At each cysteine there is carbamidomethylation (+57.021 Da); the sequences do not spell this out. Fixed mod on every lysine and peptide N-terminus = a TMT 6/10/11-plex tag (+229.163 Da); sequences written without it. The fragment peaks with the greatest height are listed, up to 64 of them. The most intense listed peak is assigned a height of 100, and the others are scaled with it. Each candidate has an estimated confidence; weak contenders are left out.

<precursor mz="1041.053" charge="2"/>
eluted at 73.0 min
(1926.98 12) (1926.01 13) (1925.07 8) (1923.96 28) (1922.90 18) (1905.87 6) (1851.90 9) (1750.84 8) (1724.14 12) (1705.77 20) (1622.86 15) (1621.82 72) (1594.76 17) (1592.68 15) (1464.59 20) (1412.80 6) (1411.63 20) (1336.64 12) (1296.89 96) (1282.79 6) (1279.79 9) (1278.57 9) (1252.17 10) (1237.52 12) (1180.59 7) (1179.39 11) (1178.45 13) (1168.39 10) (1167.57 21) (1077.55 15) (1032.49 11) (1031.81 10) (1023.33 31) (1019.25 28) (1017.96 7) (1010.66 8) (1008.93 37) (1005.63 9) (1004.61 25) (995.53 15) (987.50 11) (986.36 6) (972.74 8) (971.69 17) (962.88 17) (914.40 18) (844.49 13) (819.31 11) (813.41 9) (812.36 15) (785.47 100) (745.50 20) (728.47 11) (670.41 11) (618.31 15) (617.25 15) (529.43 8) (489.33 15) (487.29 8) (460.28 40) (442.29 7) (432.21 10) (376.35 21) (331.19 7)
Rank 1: TEPIDEYCVQQLK (0.99)
Mods: only the fixed ones
Chemical formula: C86[13C]8H151N19[15N]2O29S
Monoisotopic mass: 2080.0916 Da
Explained intensity: 61%
Cleavages seen: 11 of 12
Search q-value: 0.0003
Observed mass: 2080.091 Da
Termini: one end was not made by the enzyme
Peak assignments:
376.35 → y1
489.33 → y2
617.25 → y3
745.50 → y4
844.49 → y5
1004.61 → y6
1167.57 → y7
1296.89 → y8
1411.63 → y9
1621.82 → y11
1750.84 → y12
331.19 → b1
460.28 → b2
670.41 → b4
785.47 → b5
914.40 → b6
1077.55 → b7
1237.52 → b8
1336.64 → b9
1464.59 → b10
1592.68 → b11
1705.77 → b12
728.47 → y4-NH3
987.50 → y6-NH3
1278.57 → y8-H2O
442.29 → b2-H2O
432.21 → a2
529.43 → a3
1005.63 → y6 isotope
1168.39 → y7 isotope
1412.80 → y9 isotope
1622.86 → y11 isotope

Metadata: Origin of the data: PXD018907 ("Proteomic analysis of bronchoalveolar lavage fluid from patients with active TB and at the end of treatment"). The analysed material came from Homo sapiens. BALF supernatant filtered, concentrated, albumin/IgG depleted, acetone precipitated, FASP trypsin digestion, TMT 10-plex labelling, pooled, C18 StageTip high-pH fractionation (10 fractions); nanoLC C18, Orbitrap Fusion Lumos, positive DDA SPS-MS3. Recorded for this sample: material: bronchoalveolar lavage fluid supernatant; mixed groups: active TB pretreatment and end of treatment in one TMT set; extract: albumin and IgG depleted, C18 StageTip fractionated peptides; fraction: fraction 3. The protease here was trypsin. Instrument: Orbitrap Fusion Lumos, CID. Fragment m/z values are accurate only to about 0.5.